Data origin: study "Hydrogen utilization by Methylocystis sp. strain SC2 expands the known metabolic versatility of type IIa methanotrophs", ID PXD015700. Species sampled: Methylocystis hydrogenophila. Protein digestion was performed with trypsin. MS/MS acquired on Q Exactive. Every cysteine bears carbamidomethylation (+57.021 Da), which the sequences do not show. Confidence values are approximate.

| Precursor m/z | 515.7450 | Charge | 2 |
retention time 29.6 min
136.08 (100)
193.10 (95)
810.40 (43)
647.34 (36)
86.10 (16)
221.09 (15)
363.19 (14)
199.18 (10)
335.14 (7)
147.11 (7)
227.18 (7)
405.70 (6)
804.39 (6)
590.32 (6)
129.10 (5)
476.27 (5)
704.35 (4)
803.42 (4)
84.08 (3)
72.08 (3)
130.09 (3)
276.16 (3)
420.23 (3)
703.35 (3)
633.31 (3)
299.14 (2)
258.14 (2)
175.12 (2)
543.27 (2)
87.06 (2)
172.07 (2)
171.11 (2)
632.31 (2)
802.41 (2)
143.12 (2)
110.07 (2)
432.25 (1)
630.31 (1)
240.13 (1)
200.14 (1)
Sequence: GYYGNISEK
Probability correct: 0.99
Calculated mass: 1029.4767 Da
Fragment annotation:
147.11	y1
276.16	y2
363.19	y3
476.27	y4
590.32	y5
647.34	y6
810.40	y7
405.70	y7^2
221.09	b2
129.10	y1-18
130.09	y1-17
258.14	y2-18
630.31	y6-17
193.10	a2
172.07	int(GN)
335.14	int(YGN)
84.08	imm. K-17
86.10	imm. L/I
87.06	imm. N
136.08	imm. Y